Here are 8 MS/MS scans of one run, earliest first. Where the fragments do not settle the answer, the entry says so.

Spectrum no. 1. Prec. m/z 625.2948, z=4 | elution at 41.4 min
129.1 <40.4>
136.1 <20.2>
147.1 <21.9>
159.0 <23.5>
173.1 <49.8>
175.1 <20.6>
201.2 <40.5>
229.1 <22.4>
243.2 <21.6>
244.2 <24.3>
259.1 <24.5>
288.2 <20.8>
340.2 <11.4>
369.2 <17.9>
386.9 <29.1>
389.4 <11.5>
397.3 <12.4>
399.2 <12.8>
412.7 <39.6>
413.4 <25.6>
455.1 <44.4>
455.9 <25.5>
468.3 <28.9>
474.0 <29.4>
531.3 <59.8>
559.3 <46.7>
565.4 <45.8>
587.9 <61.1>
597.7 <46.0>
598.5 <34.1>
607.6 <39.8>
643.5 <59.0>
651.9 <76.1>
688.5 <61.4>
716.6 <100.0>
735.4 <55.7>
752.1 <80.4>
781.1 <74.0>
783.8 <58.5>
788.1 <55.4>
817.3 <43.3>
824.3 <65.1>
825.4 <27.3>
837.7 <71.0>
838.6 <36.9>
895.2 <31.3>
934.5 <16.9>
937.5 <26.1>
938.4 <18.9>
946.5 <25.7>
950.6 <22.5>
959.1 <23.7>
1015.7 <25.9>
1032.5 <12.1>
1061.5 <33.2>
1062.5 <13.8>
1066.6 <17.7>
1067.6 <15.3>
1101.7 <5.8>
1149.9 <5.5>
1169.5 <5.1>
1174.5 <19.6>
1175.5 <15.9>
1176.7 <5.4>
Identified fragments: 147.1 (y1), 559.3 (y5), 688.5 (y6), 817.3 (y7), 946.5 (y8), 474.0 (y8^2+), 1061.5 (y9), 531.3 (y9^2+), 1174.5 (y10), 587.9 (y10^2+), 651.9 (y11^2+), 716.6 (y12^2+), 781.1 (y13^2+), 837.7 (y14^2+), 895.2 (y15^2+), 959.1 (y16^2+), 1015.7 (y17^2+), 468.3 (b4), 824.3 (b7), 412.7 (b7^2+), 937.5 (b8), 1066.6 (b9), 129.1 (y1-18), 825.4 (b7 iso1), 938.4 (b8 iso1), 1062.5 (y9 iso1), 1067.6 (b9 iso1), 1175.5 (y10 iso1)
Shortlist: {"MQAHIQDLEEQLDEEEGARQK at M+1": "probable"}
Calculated mass: 2496.1551 Da
Bond coverage: 14 of 20
Protein match: Myosin-10 (Myh10, Q61879)

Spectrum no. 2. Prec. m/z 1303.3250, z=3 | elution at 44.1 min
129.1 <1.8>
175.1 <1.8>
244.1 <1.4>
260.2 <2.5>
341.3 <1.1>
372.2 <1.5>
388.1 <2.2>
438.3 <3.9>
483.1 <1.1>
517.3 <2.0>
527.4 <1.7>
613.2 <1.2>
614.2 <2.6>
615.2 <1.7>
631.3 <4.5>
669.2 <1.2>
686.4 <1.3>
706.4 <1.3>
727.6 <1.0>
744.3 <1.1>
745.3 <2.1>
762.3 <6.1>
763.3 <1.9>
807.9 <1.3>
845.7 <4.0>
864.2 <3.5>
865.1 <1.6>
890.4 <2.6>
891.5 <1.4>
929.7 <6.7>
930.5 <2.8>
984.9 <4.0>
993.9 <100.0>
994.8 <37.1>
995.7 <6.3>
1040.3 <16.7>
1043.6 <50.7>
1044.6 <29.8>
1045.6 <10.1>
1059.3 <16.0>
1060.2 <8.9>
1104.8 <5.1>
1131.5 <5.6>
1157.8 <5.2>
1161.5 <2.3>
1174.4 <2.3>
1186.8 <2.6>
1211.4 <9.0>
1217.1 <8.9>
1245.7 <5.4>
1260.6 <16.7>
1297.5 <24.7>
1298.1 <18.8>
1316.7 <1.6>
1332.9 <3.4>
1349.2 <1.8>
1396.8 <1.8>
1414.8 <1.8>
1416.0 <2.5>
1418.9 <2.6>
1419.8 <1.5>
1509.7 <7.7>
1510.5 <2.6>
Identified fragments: 438.3 (y4), 1418.9 (y13), 845.7 (y15^2+), 1040.3 (y18^2+), 1104.8 (y19^2+), 1161.5 (y20^2+), 1509.7 (y26^2+), 1217.1 (y31^3+), 260.2 (b2), 388.1 (b3), 631.3 (b5), 762.3 (b6), 890.4 (b7), 614.2 (b5-17), 745.3 (b6-17), 1043.6 (y27-18^3+ or y27-17^3+), 1211.4 (y21^2+ or y31-17^3+), 763.3 (b6 iso1), 891.5 (b7 iso1), 1419.8 (y13 iso1)
Shortlist: {"MQQENMKPQEQLTLEPYERDHAVVVGVYRPPPK at M+1": "favoured"}

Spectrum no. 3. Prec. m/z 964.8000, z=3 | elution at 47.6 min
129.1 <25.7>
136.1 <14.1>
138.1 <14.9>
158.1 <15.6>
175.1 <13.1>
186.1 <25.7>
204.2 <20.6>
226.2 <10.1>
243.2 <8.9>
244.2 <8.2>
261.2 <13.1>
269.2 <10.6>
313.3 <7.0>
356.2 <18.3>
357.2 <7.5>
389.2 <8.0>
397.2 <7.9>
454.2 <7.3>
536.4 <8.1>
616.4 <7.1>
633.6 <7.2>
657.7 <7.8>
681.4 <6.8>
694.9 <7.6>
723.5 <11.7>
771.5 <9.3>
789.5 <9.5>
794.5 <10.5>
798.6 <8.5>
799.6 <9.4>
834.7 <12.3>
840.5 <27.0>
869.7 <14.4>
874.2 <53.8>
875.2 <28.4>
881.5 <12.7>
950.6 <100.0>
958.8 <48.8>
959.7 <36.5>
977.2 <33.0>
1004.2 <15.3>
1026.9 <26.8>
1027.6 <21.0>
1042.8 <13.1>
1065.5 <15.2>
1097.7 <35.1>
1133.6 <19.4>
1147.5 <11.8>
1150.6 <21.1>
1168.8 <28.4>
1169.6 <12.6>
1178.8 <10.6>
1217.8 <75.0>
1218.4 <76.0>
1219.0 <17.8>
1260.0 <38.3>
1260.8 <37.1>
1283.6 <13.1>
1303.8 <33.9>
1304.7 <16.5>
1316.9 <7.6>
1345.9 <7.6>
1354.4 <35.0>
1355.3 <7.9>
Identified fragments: 261.2 (y2), 389.2 (y3), 536.4 (y4), 1097.7 (y17^2+), 1147.5 (y18^2+), 1260.0 (y20^2+), 186.1 (b2), 1178.8 (b20^2+), 129.1 (y1-18), 243.2 (y2-18), 356.2 (b4-18), 681.4 (b7-17), 771.5 (b14-18^2+), 158.1 (a2), 958.8 (precursor-18^3+), 136.1 (imm(Y))
Shortlist: {"NATSPQVQRPSFMDYFDKQDFKNK at M+1": "uncertain", "NATSPQVQ[Deamidated]RPSFMDYFDKQDFKNK": "outside chance", "NATSPQ[Deamidated]VQRPSFMDYFDKQDFKNK": "outside chance"}
The 1 Da shift has two readings: isotope or deamidation.
Protein match: Serine/threonine-protein kinase 3 (Stk3, Q9JI10)

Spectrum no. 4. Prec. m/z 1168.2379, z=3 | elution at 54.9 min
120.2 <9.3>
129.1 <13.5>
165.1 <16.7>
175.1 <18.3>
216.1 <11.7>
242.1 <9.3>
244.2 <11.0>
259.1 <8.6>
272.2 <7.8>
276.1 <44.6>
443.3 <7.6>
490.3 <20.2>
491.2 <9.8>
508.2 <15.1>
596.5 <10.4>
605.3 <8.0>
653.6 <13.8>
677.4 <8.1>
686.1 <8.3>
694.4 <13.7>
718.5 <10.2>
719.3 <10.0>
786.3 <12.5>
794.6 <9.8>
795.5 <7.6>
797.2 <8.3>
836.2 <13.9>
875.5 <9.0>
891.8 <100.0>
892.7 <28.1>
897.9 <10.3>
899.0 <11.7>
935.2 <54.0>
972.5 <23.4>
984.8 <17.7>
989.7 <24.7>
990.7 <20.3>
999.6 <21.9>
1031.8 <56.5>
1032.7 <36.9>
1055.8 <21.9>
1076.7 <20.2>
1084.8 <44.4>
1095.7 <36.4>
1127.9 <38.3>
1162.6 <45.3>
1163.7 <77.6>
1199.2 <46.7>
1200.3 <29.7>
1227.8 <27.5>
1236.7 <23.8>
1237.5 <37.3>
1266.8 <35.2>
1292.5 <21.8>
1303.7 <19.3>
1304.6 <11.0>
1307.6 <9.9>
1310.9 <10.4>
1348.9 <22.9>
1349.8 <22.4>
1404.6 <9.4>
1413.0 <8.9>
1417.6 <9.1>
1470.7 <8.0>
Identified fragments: 490.3 (y5), 605.3 (y6), 718.5 (y7), 794.6 (y15^2+), 891.8 (y17^2+), 935.2 (y18^2+), 999.6 (y19^2+), 1084.8 (y21^2+), 1127.9 (y22^2+), 1163.7 (y23^2+), 1227.8 (y24^2+), 1470.7 (y28^2+), 276.1 (b2), 677.4 (b6), 1237.5 (b23^2+), 129.1 (y1-18), 272.2 (y3-17), 259.1 (b2-17), 120.2 (imm(F))
Shortlist: {"FQSQADQDQQASGLQ[Deamidated]SPPSRDLSPTLLDNSAAK at M+1": "uncertain", "FQSQADQDQQASGLQSPPSRDLSPTLLDNSAAK at M+2": "outside chance", "FQSQADQDQQASGLQSPPSRDLSPTLLDN[Deamidated]SAAK at M+1": "outside chance"}
The 1 Da shift has two readings: isotope or deamidation.
Protein match: CTTNBP2 N-terminal-like protein (Cttnbp2nl, Q99LJ0)

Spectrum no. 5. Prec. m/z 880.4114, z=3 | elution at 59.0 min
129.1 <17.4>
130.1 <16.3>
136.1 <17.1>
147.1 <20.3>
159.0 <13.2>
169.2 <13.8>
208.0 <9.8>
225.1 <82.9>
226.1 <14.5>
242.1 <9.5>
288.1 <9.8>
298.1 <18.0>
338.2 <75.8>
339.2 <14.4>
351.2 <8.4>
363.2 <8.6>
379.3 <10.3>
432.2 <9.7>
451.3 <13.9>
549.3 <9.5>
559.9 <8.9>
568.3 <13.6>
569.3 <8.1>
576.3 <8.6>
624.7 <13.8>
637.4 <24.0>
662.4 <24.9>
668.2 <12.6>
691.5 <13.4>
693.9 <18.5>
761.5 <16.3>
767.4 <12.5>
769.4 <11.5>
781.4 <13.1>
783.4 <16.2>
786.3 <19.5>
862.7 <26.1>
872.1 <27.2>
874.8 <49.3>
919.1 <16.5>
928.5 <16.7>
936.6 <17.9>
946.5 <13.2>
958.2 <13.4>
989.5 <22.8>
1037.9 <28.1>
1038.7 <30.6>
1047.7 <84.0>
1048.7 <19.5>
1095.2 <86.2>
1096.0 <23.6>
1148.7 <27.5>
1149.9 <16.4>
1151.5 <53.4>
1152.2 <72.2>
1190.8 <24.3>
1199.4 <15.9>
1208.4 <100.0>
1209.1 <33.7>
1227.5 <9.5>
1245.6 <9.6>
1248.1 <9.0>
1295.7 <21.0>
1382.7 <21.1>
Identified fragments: 147.1 (y1), 363.2 (y3), 549.3 (y5), 662.4 (y6), 769.4 (y14^2+), 1037.9 (y19^2+), 1095.2 (y20^2+), 1151.5 (y21^2+), 1208.4 (y22^2+), 225.1 (b2), 338.2 (b3), 451.3 (b4), 668.2 (b6), 989.5 (b18^2+), 1190.8 (b22^2+), 129.1 (y1-18), 242.1 (y2-18), 874.8 (precursor-18^3+)
Shortlist: {"SHLLNCCPHD[Dehydrated]VLSGTRM[Oxidation]DLGECLK": "outside chance"}

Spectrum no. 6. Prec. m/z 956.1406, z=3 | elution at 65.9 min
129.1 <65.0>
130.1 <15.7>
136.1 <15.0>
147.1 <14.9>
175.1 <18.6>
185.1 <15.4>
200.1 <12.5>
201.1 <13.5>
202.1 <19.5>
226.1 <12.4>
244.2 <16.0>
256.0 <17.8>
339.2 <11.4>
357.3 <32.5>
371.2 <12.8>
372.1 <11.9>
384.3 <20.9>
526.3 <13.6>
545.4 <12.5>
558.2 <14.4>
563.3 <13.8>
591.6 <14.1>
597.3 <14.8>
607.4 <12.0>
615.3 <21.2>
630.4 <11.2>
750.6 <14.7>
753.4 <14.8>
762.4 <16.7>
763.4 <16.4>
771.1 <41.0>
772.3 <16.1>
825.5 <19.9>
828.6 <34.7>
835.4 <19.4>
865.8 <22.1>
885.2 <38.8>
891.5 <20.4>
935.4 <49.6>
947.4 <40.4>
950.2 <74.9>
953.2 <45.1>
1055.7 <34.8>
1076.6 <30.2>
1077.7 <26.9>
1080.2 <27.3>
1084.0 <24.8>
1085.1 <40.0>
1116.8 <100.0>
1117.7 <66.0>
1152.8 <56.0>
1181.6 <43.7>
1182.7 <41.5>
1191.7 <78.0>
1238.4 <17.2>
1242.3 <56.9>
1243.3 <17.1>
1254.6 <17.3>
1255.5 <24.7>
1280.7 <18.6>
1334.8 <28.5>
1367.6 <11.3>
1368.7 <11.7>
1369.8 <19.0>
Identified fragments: 175.1 (y1), 563.3 (y4), 1254.6 (y10), 1367.6 (y11), 891.5 (y14^2+), 1055.7 (y17^2+), 200.1 (b2), 384.3 (b4), 1280.7 (b23^2+), 615.3 (a7 or b17^3+), 825.5 (b9-18 or y13-18^2+), 950.2 (precursor-18^3+), 136.1 (imm(Y))
Shortlist: {"KAALTSALSIQNYHLECTETQAWMR at M+1": "favoured", "KAALTSALSIQN[Deamidated]YHLECTETQAWMR": "outside chance", "KAALTSALSIQ[Deamidated]NYHLECTETQAWMR": "outside chance", "KAALTSALSIQNYHLECTETQ[Deamidated]AWMR": "outside chance"}
The 1 Da shift has two readings: isotope or deamidation.
Protein match: Spectrin beta chain (Sptbn2, Q68FG2)

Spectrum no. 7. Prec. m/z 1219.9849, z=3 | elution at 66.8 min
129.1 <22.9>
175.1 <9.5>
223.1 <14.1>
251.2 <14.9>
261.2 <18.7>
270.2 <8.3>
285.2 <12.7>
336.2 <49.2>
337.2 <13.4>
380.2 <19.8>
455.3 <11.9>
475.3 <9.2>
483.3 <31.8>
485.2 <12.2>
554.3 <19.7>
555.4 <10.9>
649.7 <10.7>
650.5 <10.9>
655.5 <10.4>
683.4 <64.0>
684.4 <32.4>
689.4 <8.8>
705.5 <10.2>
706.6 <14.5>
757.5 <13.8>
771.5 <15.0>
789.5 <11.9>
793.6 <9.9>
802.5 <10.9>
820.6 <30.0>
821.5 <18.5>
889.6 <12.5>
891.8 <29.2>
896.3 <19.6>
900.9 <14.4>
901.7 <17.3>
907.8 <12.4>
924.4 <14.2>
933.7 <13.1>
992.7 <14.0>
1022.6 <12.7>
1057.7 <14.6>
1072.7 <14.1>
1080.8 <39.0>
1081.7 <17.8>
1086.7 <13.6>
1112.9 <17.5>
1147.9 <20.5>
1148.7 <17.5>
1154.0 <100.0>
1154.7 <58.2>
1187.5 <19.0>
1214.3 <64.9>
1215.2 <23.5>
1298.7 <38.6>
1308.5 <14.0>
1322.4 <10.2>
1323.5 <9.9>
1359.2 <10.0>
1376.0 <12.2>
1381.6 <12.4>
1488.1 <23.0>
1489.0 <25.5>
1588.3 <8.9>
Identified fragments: 261.2 (y2), 789.5 (y7), 757.5 (y13^2+), 1376.0 (y26^2+), 992.7 (y29^3+), 1588.3 (y31^2+), 1154.0 (y33^3+), 336.2 (b3), 483.3 (b4), 554.3 (b5), 683.4 (b6), 655.5 (b13^2+), 129.1 (y1-18), 771.5 (y7-18), 1214.3 (precursor-18^3+), 684.4 (b6 iso1)
Shortlist: {"VVHFAEPGAGTKDLALGLVPGDRLVEINGQN[Deamidated]VENK": "outside chance", "VVHFAEPGAGTKDLALGLVPGDRLVEIN[Deamidated]GQNVENK": "outside chance", "VVHFAEPGAGTKDLALGLVPGDRLVEINGQ[Deamidated]NVENK": "outside chance", "VVHFAEPGAGTKDLALGLVPGDRLVEINGQNVENK at M+1": "outside chance"}

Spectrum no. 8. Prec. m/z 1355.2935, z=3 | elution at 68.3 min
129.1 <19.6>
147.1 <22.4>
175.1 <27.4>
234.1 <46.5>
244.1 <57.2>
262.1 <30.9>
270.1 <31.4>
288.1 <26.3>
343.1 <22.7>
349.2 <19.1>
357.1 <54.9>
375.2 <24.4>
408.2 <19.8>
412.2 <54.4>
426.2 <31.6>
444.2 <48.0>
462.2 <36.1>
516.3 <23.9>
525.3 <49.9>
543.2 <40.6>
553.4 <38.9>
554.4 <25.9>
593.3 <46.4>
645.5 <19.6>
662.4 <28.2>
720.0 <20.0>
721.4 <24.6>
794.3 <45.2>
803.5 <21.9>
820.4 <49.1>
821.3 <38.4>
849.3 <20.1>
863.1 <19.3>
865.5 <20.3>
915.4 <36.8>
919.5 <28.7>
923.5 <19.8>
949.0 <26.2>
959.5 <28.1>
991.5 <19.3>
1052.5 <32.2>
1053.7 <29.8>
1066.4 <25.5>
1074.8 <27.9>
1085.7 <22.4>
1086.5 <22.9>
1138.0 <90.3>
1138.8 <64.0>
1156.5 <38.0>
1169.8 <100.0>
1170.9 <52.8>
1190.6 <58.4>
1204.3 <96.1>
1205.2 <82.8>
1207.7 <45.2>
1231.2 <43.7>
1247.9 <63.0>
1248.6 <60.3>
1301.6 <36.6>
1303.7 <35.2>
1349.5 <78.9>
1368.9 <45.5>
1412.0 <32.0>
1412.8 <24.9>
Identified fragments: 147.1 (y1), 234.1 (y2), 349.2 (y3), 593.3 (y5), 794.3 (y7), 923.5 (y8), 1052.5 (y9), 915.4 (y16^2+), 1204.3 (y21^2+), 803.5 (y21^3+), 1247.9 (y22^2+), 1412.0 (y25^2+), 175.1 (b2), 262.1 (b3), 375.2 (b4), 462.2 (b5), 662.4 (b7), 721.4 (b14^2+), 129.1 (y1-18), 244.1 (b3-18), 357.1 (b4-18), 444.2 (b5-18), 543.2 (b6-18)
Shortlist: {"SSSLSVTTDFSESLQSPYTESKEVNGIHEESNPFDSK at M+1": "uncertain", "SSSLSVTTDFSESLQSPYTESKEVN[Deamidated]GIHEESNPFDSK": "outside chance"}

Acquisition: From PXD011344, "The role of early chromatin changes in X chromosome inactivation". The sample was taken from Mus musculus. Experimental condition: strain: TX1072 female embryonic stem cell line or derived clone; material: embryonic stem cell nuclear extract; extract: anti-FLAG immunoprecipitation, on-bead digest. Protease for the digest: trypsin. Fragmentation was carried out by HCD, with Orbitrap Fusion as the instrument. Expect fragment mass errors of up to 0.5 m/z.